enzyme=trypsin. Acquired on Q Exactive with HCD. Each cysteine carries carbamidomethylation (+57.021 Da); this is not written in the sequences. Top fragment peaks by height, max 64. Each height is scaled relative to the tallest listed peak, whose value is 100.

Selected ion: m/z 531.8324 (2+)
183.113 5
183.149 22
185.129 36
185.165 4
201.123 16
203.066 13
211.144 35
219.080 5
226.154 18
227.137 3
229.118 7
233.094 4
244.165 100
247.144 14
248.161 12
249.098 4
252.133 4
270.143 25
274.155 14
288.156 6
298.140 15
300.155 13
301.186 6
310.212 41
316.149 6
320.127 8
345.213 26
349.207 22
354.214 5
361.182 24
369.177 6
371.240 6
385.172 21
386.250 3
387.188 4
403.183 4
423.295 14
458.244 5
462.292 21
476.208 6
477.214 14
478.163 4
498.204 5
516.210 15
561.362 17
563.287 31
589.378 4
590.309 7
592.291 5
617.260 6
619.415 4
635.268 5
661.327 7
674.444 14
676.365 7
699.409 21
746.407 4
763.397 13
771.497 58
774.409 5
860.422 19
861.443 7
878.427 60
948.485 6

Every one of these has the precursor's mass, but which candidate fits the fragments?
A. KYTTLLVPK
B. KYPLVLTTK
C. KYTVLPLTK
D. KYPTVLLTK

B, that is, KYPLVLTTK.

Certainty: confident, 99%
Fragment annotation:
248.161 → y2 +TK
349.207 → y3 +T
462.292 → y4 +L
561.362 → y5 +V
674.444 → y6 +L
771.497 → y7 +P
386.250 → y7++
301.186 → b5++
274.155 → b2-H2O